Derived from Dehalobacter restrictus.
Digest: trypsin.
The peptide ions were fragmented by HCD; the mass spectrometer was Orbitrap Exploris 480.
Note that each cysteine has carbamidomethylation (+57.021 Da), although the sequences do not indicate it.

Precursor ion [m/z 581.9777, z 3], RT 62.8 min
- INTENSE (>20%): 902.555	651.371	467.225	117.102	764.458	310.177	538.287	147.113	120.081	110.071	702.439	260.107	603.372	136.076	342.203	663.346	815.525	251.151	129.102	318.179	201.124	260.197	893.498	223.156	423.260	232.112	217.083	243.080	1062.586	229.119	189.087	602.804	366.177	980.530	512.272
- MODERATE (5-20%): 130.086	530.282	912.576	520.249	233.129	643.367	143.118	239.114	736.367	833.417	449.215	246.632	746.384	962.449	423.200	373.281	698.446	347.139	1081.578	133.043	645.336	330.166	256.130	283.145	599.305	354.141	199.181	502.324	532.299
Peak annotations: [(110.07, "imm H"), (129.10, "y1-H2O"), (130.09, "y1-NH3"), (136.08, "imm Y"), (147.11, "y1"), (189.09, "TS internal"), (201.12, "a2"), (217.08, "SE internal"), (229.12, "b2"), (239.11, "HT internal"), (310.18, "y2"), (330.17, "SEI internal"), (342.20, "ILD internal"), (354.14, "DHT internal"), (366.18, "b3"), (423.26, "y3"), (449.22, "b4-H2O"), (467.23, "b4"), (538.29, "y4"), (645.34, "b6-H2O"), (651.37, "y5"), (663.35, "b6"), (746.38, "b7-H2O"), (764.46, "y6"), (833.42, "b8-H2O"), (893.50, "y7"), (962.45, "b9-H2O"), (980.53, "y8"), (1081.58, "y9")]
Best candidate: LDHTPVTSEILDIYK (0.99)
Calculated monoisotopic mass: 1742.9091 Da
Mass error: +1.3 ppm
Explained intensity: 51%
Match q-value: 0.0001
Species: Dehalobacter restrictus
Observed mass: 1742.911 Da
Residues the ladder does not order: L1-D2, P5-V6